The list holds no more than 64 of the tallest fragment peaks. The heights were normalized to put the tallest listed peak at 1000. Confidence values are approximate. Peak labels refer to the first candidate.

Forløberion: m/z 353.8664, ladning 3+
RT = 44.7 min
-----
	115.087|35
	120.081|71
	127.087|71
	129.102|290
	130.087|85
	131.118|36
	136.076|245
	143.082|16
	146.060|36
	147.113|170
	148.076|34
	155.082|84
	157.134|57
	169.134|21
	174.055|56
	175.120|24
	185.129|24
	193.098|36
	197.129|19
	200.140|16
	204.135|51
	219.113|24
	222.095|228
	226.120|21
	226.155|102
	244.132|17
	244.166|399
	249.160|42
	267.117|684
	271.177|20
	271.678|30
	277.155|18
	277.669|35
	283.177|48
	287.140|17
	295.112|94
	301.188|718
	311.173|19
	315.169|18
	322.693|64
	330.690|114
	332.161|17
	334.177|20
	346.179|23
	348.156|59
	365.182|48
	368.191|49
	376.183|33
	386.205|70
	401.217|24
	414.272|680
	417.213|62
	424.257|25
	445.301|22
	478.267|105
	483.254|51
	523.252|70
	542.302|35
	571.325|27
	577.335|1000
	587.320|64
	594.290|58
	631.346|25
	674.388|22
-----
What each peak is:
115.087	a2
127.087	b3-H2O++
129.102	y1-H2O
130.087	y1-NH3
143.082	b2
147.113	y1
271.177	b3
315.169	int AKD
348.156	y2-NH3
365.182	y2
368.191	b4-H2O
386.205	b4
478.267	y3
483.254	b5
577.335	y4
674.388	y5
Likeliest peptide: AAKDPVLW[Dioxidation]K
Estimated confidence: highly likely
Lower-ranked matches: nothing close
Monoisotopic mass: 1058.5760 Da
Precursor mass error: +1.2 ppm
Matched intensity: 31%
Observed mass: 1058.577 Da
Order not fixed by the main ion series: none

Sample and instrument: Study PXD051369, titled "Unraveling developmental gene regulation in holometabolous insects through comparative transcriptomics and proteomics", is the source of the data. The sample material stems from Bombyx mori. Sample conditions: material: whole animal; time: pupa, day 3 post-pupation; stage: pupa. The protease used was trypsin. Data were collected with HCD fragmentation on Orbitrap Exploris 480.